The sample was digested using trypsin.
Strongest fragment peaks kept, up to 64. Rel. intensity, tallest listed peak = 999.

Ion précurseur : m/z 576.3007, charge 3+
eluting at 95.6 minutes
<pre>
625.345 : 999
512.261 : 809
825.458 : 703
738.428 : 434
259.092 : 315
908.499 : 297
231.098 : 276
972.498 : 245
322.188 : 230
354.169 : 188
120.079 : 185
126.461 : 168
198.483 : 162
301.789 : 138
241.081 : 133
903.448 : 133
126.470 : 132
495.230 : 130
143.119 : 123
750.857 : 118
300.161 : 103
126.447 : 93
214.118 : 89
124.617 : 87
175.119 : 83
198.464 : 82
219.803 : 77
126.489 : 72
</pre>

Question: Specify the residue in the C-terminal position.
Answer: R = arginine.

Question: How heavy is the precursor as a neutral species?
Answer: Neutral mass = 3 × (m/z − 1.00728) = 1725.880 Da.

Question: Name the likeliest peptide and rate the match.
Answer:
1. EEIGIGGVM[Oxidation]SLLW[Trp->Kynurenin]FR 90%

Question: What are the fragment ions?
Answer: F immonium 120.079, y1 175.119, int GGV 214.118, a2 231.098, b2-H2O 241.081, b2 259.092, y2 322.188, b3-H2O 354.169, y3-NH3 495.230, y3 512.261, y4 625.345, y5 738.428, y6 825.458, y7-CH4SO 908.499, y7 972.498